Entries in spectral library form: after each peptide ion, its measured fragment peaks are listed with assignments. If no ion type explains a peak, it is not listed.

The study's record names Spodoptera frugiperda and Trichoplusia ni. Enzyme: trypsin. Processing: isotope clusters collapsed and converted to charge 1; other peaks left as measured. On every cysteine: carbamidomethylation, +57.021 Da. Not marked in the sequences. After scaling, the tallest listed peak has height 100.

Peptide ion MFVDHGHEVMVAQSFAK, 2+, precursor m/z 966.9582
129.102 27 y1-H2O
147.114 19 y1
218.150 44 y2
251.121 48 a2
279.115 25 b2
365.220 43 y3
452.247 36 y4
592.258 94 b10 2+
641.792 37 b11 2+
651.344 43 y6
720.855 100 y13 2+
824.353 30 b7
1052.464 48 b9
1183.508 62 b10
1246.609 30 y11
1282.579 47 b11
1303.630 24 y12
1353.608 42 b12
How sure: 0.99

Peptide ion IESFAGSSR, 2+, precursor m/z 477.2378
120.081 3 immonium F
175.119 3 y1
207.113 5 internal-SF-CO
215.139 32 a2
235.108 3 internal-SF
243.134 19 b2
245.125 1 y2-NH3
262.152 2 y2
312.154 3 b3-H2O
330.166 4 b3
332.159 1 y3-NH3
349.183 2 y3
389.175 2 y4-NH3
406.205 18 y4
459.229 1 b4-H2O
460.218 2 y5-NH3
624.311 15 y6
693.332 2 y7-H2O
694.323 3 y7-NH3
711.343 100 y7
822.374 9 y8-H2O
840.386 38 y8
How sure: 0.99